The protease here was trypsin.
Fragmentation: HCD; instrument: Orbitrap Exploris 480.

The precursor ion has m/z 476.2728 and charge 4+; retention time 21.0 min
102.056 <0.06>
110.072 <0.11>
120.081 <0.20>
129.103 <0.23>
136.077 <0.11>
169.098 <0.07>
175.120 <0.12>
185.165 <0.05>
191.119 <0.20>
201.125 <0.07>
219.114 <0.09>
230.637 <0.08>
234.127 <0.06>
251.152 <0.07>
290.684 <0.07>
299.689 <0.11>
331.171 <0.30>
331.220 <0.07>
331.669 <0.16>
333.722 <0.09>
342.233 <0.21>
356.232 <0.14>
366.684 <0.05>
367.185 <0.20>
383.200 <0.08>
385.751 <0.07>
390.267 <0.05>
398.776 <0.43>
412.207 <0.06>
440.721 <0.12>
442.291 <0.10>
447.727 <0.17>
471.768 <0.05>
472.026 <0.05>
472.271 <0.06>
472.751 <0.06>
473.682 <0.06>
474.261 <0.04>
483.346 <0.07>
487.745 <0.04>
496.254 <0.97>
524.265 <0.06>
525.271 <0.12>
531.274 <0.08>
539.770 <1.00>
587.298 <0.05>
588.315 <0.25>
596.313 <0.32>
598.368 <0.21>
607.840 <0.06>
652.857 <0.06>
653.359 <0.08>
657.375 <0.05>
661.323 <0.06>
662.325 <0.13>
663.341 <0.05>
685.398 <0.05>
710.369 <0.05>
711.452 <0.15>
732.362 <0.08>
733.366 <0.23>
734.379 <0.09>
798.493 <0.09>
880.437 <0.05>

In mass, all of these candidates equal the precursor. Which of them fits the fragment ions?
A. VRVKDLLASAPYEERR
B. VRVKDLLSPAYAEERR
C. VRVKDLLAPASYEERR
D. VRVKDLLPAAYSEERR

Which one? B, VRVKDLLSPAYAEERR. Matching the b and y ions to the spectrum gives 13 for A, 16 for B, 13 for C and 13 for D.

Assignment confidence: 99%
Identified fragments:
* 102.056 = Imm-E
* 120.081 = b2-NH3^2
* 136.077 = Imm-Y
* 169.098 = int PA
* 175.120 = y1
* 201.125 = int LS
* 230.637 = y3^2
* 290.684 = b5-H2O^2
* 299.689 = b5^2
* 331.171 = y8^3
* 331.220 = y2
* 356.232 = b6^2
* 412.207 = y6^2
* 447.727 = y7^2
* 471.768 = prec-H2O^4
* 483.346 = b4
* 487.745 = y8-NH3^2
* 496.254 = y8^2
* 539.770 = y9^2
* 587.298 = y10-H2O^2
* 596.313 = y10^2
* 598.368 = b5
* 652.857 = y11^2
* 653.359 = y11^2+i
* 710.369 = y12^2
* 711.452 = b6